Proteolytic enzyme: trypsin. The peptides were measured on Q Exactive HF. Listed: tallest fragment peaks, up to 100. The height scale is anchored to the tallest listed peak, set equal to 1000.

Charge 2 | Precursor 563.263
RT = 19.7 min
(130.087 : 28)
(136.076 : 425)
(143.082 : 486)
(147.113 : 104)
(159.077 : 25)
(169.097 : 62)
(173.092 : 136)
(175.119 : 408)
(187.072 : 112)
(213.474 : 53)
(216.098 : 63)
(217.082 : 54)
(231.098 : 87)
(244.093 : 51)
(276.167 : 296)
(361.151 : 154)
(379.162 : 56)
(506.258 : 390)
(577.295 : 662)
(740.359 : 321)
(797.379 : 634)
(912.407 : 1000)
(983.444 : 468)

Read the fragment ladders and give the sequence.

For precursor m/z 563.263 and charge 2+: neutral mass 1124.511 Da.

y-ion ladder, read starting at the C-terminus, from H2O plus a proton (19.018):
y1 175.119: +156.101 = R
y2 276.167: +101.048 = T
y4 506.258: +230.091 = tentatively E + T, or M + V, order unknown
y5 577.295: +71.037 = A
y6 740.359: +163.064 = Y
y7 797.379: +57.020 = G
y8 912.407: +115.028 = D
y9 983.444: +71.037 = A
From the final y ion to the whole peptide (MH+): 142.07 = a gap consistent with A + A

So far the sequence reads [142.07]ADGYA[230.091]TR, with masses in place of the unread parts.

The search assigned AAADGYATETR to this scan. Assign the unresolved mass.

AA accounts for the 142.07 gap (calc. 142.074).
TE accounts for the 230.091 gap (calc. 230.090).
Calculated mass 1124.510 Da; observed 1124.511 Da.

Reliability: 0.99
Peaks accounted for: 136.08 = imm. Y | 143.08 = b2 | 159.08 = internal-AD-28 | 173.09 = internal-AT | 175.12 = y1 | 187.07 = internal-AD | 231.10 = internal-TE | 244.09 = internal-ADG | 276.17 = y2 | 506.26 = y4 | 577.30 = y5 | 740.36 = y6 | 797.38 = y7 | 912.41 = y8 | 983.44 = y9